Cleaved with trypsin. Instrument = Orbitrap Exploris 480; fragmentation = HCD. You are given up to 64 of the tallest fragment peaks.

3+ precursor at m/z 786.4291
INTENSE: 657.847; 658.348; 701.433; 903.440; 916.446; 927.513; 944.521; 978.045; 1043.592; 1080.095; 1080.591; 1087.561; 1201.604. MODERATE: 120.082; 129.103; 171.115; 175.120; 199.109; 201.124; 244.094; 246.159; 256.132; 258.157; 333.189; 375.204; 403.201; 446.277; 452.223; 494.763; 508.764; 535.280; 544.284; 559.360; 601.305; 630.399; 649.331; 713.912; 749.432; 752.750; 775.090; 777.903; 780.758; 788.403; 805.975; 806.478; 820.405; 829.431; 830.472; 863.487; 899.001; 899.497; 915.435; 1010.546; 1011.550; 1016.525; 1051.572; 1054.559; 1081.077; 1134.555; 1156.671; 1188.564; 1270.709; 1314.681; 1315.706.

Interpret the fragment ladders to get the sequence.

The neutral mass is 2356.265 Da for the 3+ precursor at m/z 786.4291.

y ions, from the C-terminus, starting at water plus a proton (19.018):
y1 175.120: +156.102 = R
y2 246.159: +71.039 = A
y3 333.189: +87.030 = S
y4 446.277: +113.088 = L/I
y5 559.360: +113.083 = L/I
y6 630.399: +71.039 = A
y7 701.433: +71.034 = A
y8 830.472: +129.039 = E
y9 944.521: +114.049 = N
y10 1043.592: +99.071 = V
y11 1156.671: +113.079 = L/I
y12 1270.709: +114.038 = N
From the last y ion up to MH+: 1086.56 = an unresolved gap

The b series goes from the N-terminus, and its starting value is a proton (1.007):
b2 258.157: +257.150 = maybe E + K, or R + T; order not shown
b? 788.403: +530.246 = an unresolved gap
b? 903.440: +115.037 = D
b? 1016.525: +113.085 = L/I
b? 1087.561: +71.036 = A
b? 1201.604: +114.043 = N
b? 1314.681: +113.077 = L/I

Combined: [257.150 Da][530.246 Da]DLANLVNEAALLSAR. These steps give only the mass of each gap. Mass does not tell L from I, so L stands for either.

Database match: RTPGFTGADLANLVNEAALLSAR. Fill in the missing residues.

257.150 Da is RT, whose residues add up to 257.149.
530.246 Da is PGFTGA, whose residues add up to 530.249.
Whole peptide: calculated 2356.250 Da, measured 2356.265.

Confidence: 0.99
Assigned peaks: 944.521 [y9], 903.440 [b9], 1043.592 [y10], 701.433 [y7], 658.348 [b13++ isotope], 657.847 [b13++], 1201.604 [b12], 1087.561 [b11], 630.399 [y6], 120.082 [imm(F)], 601.305 [b12++], 544.284 [b11++], 333.189 [y3], 830.472 [y8], 446.277 [y4], 508.764 [b10++], 1016.525 [b10], 452.223 [b9++], 175.120 [y1], 559.360 [y5], 171.115 [int TP-CO], 1156.671 [y11], 780.758 [p-NH3+++], 403.201 [int TPGF], 1270.709 [y12], 199.109 [int TP], 258.157 [b2], 649.331 [b13-NH3++], 244.094 [int NE], 1314.681 [b13], 256.132 [int TPG], 788.403 [b8], 201.124 [int LS], 246.159 [y2], 535.280 [b11-H2O++], 820.405 [b16-NH3++]